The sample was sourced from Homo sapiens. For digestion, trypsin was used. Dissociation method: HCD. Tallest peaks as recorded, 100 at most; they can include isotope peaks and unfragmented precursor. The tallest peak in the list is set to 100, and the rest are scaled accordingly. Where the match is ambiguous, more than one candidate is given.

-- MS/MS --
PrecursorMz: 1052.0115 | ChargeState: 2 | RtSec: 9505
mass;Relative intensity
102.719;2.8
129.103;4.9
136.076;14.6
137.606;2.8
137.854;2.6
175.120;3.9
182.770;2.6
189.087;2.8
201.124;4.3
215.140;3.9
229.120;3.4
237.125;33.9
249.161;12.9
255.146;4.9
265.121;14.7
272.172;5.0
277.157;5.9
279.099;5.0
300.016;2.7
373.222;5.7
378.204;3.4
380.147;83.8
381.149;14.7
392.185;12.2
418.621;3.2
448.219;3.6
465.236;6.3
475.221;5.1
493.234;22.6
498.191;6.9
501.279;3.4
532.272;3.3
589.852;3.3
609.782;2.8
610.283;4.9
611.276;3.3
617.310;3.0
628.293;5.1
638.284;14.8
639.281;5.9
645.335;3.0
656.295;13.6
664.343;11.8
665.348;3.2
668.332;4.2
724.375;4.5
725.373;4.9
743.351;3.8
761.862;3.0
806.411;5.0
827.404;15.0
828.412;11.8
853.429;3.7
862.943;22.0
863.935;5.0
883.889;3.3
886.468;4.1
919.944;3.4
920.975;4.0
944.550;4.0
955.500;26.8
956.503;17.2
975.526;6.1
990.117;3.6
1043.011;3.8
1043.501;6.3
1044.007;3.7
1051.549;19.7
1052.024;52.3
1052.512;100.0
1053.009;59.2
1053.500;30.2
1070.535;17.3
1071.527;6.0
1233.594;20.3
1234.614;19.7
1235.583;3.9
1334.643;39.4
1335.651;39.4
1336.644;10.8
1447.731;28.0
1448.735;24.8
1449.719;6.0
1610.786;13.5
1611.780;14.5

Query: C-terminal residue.
Arginine [R].

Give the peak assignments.
175.120 [y1], 272.172 [y2], 373.222 [y3], 501.279 [y4], 664.343 [y5], 827.404 [y6], 955.500 [y7], 1070.535 [y8], 1233.594 [y9], 617.310 [y9 2+], 1334.643 [y10], 1447.731 [y11], 724.375 [y11 2+], 1610.786 [y12], 919.944 [y14 2+], 265.121 [b2], 380.147 [b3], 493.234 [b4], 656.295 [b5], 255.146 [y2-NH3], 853.429 [y13-H2O 2+], 475.221 [b4-H2O], 638.284 [b5-H2O], 237.125 [a2], 465.236 [a4], 1043.011 [p-H2O 2+], 1043.501 [p-NH3 2+], 201.124 [int. DL-CO], 215.140 [int. IT], 229.120 [int. DL], 249.161 [int. LY-CO], 277.157 [int. LY], 279.099 [int. YD], 378.204 [int. YIT], 392.185 [int. YDL], 136.076 [immonium Y], 381.149 [b3 M+1], 639.281 [b5-H2O M+1], 665.348 [y5 M+1], 828.412 [y6 M+1], 956.503 [y7 M+1], 1044.007 [p-NH3 2+ M+1], 1335.651 [y10 M+1], 1336.644 [y10 M+2], 1448.735 [y11 M+1], 1611.780 [y12 M+1]

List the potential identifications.
1. TYDLYITYDKYYQTPR (confidence 0.99)

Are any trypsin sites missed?
Yes: after K10 (1 in all).

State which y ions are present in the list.
y1, y2, y3, y4, y5, y6, y7, y8, y9, y10, y11, y12 and y14.